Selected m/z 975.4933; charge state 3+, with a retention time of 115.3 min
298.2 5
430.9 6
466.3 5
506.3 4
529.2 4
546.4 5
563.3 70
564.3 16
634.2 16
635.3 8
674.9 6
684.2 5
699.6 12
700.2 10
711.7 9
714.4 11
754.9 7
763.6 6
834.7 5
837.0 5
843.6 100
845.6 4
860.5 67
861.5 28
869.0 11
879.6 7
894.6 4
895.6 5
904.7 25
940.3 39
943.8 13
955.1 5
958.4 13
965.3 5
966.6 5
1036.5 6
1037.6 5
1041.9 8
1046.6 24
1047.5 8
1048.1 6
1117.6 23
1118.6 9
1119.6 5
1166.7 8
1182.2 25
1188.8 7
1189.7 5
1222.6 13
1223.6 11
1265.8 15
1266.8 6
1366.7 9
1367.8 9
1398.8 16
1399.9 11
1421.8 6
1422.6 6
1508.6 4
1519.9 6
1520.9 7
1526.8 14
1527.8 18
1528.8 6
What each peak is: 430.9 y8(2+) | 466.3 y4 | 546.4 y5-NH3 | 563.3 y5 | 564.3 y5+i | 634.2 y6 | 635.3 y6+i | 700.2 y14(2+) | 714.4 b5 | 763.6 y7 | 843.6 b6 | 860.5 y8 | 861.5 y8+i | 869.0 b14(2+) | 895.6 b15-H2O(2+) | 904.7 b15(2+) | 940.3 b16(2+) | 958.4 y9-NH3 | 966.6 b17-H2O(2+) | 1041.9 y20(2+) | 1046.6 y10 | 1047.5 y10+i | 1117.6 y11 | 1118.6 y11+i | 1166.7 b9 | 1188.8 y12 | 1189.7 y12+i | 1265.8 b10 | 1266.8 b10+i | 1366.7 b11 | 1398.8 y14 | 1399.9 y14+i | 1526.8 b12
Best candidate: [+229.1629]-DGIAQEPPEVTC[+57.0215]PLAAADPEAPPPPR
Match confidence: very high
Other possibilities: none
Mods: a TMT 6/10/11-plex tag on the N-terminus and carbamidomethylation on C12; Matched intensity: 72%; Protein: Protein kinase domain-containing protein (PAPYR_9454, A0ABQ8U8A8); Location: 1077-1102; Neutral mass: 2923.458 Da; Residues whose order the peaks leave open: D1-Q5, P7-E9, P13-L14, A17-D18, P23-R26

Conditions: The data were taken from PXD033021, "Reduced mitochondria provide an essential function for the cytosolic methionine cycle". The sample was taken from Paratrimastix pyriformis. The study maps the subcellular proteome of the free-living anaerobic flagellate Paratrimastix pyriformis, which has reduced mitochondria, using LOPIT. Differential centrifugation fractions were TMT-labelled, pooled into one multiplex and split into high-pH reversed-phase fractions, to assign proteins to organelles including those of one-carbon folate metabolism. Experimental condition: material: cells; tmt channels: differential centrifugation subcellular fractions (LOPIT). Proteins were cut into peptides with trypsin. Acquisition: CID on Orbitrap Fusion. The fragment scans are low resolution (about ±0.5 m/z).